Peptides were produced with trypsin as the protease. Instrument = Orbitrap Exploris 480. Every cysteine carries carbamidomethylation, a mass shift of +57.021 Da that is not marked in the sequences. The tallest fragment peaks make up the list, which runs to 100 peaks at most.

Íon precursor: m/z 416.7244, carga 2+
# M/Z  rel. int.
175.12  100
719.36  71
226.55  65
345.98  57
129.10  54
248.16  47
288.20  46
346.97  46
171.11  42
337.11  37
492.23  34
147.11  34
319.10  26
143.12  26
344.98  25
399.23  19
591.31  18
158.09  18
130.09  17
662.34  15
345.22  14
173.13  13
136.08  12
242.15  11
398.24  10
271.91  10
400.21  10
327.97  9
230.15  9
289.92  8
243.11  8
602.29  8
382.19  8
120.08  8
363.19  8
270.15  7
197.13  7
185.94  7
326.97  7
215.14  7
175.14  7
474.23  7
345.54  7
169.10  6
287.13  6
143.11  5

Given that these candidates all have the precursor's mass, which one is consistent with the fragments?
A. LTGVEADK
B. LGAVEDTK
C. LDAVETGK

It's B: LGAVEDTK.

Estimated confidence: firm
Peaks accounted for: 147.11 = y1; 248.16 = y2; 363.19 = y3; 492.23 = y4; 591.31 = y5; 662.34 = y6; 719.36 = y7; 171.11 = b2; 242.15 = b3; 129.10 = y1-H2O; 130.09 = y1-NH3; 230.15 = y2-H2O; 143.12 = a2